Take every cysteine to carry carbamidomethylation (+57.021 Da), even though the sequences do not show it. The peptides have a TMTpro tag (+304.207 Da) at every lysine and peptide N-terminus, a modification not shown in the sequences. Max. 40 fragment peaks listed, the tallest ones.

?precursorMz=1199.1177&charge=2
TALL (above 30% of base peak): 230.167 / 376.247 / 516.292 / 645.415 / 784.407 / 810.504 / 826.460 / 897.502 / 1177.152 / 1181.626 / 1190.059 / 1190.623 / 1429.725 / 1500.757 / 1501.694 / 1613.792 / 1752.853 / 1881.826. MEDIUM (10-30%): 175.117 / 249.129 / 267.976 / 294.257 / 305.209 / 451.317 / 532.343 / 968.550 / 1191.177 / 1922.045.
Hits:
#1 ATGSYIAGTNGNSNGLVPMLR | 90%
Formula: C96[13C]7H170N28[15N]2O33S | Precursor error: -9.8 ppm | Explained intensity: 45% | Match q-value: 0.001 | Measured neutral mass: 2396.221 Da
Fragment assignments: 175.12 (y1) | 376.25 (b1) | 516.29 (y4) | 784.41 (b5) | 897.50 (b6) | 968.55 (b7) | 1190.62 (prec-NH3++) | 1429.73 (y14) | 1500.76 (y15)

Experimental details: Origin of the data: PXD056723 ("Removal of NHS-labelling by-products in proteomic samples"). The study's record names Homo sapiens and Bos taurus. Digestion was done with trypsin. The mass spectrometer used was Orbitrap Ascend, with HCD as the fragmentation method.